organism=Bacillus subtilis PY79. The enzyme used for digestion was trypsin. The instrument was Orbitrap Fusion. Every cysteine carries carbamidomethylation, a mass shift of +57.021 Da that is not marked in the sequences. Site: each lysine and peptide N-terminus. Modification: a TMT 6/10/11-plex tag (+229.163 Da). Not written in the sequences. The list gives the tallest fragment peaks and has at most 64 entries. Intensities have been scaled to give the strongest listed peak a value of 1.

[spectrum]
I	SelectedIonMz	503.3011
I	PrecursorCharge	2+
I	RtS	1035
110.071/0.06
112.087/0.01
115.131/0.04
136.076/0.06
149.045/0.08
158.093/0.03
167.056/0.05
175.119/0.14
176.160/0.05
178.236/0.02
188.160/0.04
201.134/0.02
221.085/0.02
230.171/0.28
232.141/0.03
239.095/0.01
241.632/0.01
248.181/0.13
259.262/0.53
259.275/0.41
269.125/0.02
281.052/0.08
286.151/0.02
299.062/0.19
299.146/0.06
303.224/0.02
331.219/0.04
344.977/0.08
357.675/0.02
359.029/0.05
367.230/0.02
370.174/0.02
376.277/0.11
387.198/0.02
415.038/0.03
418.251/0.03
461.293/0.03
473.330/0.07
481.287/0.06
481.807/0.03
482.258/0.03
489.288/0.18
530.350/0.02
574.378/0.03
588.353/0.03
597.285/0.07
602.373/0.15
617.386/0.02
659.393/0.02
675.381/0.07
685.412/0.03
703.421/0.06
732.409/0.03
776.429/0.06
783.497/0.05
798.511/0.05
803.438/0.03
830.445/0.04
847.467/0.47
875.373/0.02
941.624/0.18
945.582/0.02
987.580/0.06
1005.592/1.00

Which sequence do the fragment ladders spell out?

The precursor ion at m/z 503.3011 carries charge 2+, so its neutral mass is 1004.588 Da.

y ions in order from the C-terminus, measured from water plus a proton (19.018):
y1 175.119: +156.101 = R
y 588.353: +413.234 = an unassigned stretch
y 675.381: +87.028 = S
From the last y ion up to MH+: 330.21 = T with the terminal +229.16

b series, N-terminal residue first, counted from a proton (1.007):
b1 331.219: +330.212 = T with the terminal +229.16
b2 418.251: +87.032 = S
b3 489.288: +71.037 = A
b4 602.373: +113.085 = L/I
b5 703.421: +101.048 = T
Last b -> MH+ - H2O (whole peptide): 284.16 = a gap that may be Q + R (this step gives no order)

Joining the ladders at b 703.421 and y 175.119: 128.06 = Q

Assigned peptide TSAITQR, theoretical mass 1004.582 Da. The ladders do not distinguish L from I.

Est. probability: 90%
What each peak is:
immonium R-17 112.087
y1-17 158.093
y1 175.119
whole tag 230.171
y2-17 286.151
a1 303.224
b1 331.219
y3-17 387.198
b2 418.251
a3 461.293
b3 489.288
a4 574.378
y5 588.353
b4 602.373
y6 675.381
b5-18 685.412
b5 703.421
p 1005.592